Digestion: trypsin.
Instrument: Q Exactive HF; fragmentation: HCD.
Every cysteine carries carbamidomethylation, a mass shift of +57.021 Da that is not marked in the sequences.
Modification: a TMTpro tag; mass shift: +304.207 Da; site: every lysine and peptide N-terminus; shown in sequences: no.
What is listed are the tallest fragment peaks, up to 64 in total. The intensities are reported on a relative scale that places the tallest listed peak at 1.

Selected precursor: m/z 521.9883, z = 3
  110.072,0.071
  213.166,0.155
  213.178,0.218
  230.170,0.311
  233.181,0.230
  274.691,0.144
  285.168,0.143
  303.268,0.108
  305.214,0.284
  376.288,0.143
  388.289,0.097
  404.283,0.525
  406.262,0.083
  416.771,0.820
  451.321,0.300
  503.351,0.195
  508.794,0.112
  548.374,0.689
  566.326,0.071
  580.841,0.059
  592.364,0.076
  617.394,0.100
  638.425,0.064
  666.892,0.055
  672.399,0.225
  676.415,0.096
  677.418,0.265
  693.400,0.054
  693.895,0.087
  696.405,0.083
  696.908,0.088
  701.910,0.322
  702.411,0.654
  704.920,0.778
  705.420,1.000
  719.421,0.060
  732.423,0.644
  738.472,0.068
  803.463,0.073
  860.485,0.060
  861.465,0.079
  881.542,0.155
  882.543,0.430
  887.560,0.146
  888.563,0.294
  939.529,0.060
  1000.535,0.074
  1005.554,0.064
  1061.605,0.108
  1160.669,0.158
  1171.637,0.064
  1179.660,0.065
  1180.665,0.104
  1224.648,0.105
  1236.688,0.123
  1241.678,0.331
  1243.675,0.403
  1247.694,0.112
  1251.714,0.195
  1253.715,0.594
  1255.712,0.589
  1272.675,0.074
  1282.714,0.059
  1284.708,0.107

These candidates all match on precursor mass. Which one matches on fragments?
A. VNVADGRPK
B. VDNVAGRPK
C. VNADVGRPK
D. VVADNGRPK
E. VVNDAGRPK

VVNDAGRPK, labeled E. The counts of b and y ions that match are 10 for A, 11 for B, 9 for C, 11 for D and 14 for E.

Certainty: secure, 99%
Explained peaks:
274.691  y2++
285.168  int AGR
305.214  tag ion
376.288  a1
404.283  b1
416.771  y5++
451.321  y1
503.351  b2
508.794  b7++
548.374  y2
580.841  y8++
617.394  b3
732.423  b4
803.463  b5
860.485  b6
1061.605  y7
1160.669  y8